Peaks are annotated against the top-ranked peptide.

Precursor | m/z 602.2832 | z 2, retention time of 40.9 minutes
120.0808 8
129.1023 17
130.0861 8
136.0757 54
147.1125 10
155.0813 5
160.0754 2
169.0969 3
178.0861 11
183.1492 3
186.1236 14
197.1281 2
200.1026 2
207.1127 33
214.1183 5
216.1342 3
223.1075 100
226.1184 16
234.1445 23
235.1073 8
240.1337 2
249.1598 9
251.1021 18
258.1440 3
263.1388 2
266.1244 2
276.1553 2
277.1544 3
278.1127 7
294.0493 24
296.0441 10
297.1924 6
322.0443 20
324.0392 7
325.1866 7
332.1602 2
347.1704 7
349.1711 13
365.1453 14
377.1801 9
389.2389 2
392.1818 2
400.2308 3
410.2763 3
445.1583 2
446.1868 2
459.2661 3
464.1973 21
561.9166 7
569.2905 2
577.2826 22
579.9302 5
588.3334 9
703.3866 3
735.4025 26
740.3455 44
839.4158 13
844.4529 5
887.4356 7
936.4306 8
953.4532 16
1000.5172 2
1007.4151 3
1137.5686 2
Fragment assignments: 223.1075 = a2, 136.0757 = Imm-Y, 740.3455 = y6, 234.1445 = y2, 577.2826 = y5, 464.1973 = y4, 251.1021 = b2, 129.1023 = y1-H2O, 953.4532 = y8, 365.1453 = b3, 186.1236 = int. NV-CO, 839.4158 = y7, 349.1711 = y3, 147.1125 = y1, 249.1598 = int. YI-CO, 377.1801 = int. YNV, 130.0861 = y1-NH3, 936.4306 = y8-NH3, 278.1127 = int. YN, 214.1183 = int. NV, 277.1544 = int. YI, 216.1342 = y2-H2O, 446.1868 = y4-H2O, 263.1388 = int. VY, 392.1818 = int. YID
Proposed sequence: SYNVYIDDSK
Confidence: near certain, 99%
Modifications: none; Cleavages seen: 8 of 9; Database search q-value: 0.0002; Protein's organism: Saccharomyces cerevisiae

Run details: The sample was taken from Saccharomyces cerevisiae. Conditions of this sample: strain: BY4742 derivative; material: purified oligosaccharyltransferase complex; genotype: OST3 complex only (ost6 deletion, OST3 overexpression, OST4-1D4 tag); extract: tryptic peptides, EndoH deglycosylated. Digestion was done with trypsin. Run on Q Exactive, fragmented with HCD.